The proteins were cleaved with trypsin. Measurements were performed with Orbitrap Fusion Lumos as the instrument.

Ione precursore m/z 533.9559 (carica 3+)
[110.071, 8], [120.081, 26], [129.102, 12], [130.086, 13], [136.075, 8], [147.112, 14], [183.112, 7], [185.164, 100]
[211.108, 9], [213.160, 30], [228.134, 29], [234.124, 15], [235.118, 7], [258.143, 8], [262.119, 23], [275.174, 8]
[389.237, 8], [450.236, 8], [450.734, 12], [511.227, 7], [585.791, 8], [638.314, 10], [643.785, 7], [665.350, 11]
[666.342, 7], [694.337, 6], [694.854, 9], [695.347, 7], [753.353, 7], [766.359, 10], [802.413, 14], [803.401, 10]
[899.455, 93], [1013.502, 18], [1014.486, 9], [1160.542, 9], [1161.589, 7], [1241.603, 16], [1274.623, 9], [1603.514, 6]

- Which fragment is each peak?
  110.071 [imm. H] | 120.081 [imm. F] | 129.102 [y(1)-H2O+] | 130.086 [y(1)-NH3+] | 147.112 [y(1)+] | 185.164 [a(2)+] | 213.160 [b(2)+] | 228.134 [internal-LN] | 234.124 [internal-NF-CO] | 235.118 [internal-PH] | 258.143 [y(2)-H2O+] | 262.119 [internal-NF] | 389.237 [y(3)+] | 450.236 [y(7)++] | 511.227 [internal-PHFE] | 665.350 [y(5)+] | 753.353 [internal-PHFEIE] | 802.413 [y(6)+] | 899.455 [y(7)+] | 1013.502 [y(8)+] | 1274.623 [y(10)+]

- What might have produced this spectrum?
  IVLNFNPHFEIEK
Estimated confidence: 99%

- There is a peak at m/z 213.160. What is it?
  Ion b(2)+ is the peak at m/z 213.160: the first 2 residues (IV), charge 1+.

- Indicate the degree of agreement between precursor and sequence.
  Since the calculated m/z is 533.9558, the error works out to +0.1 ppm.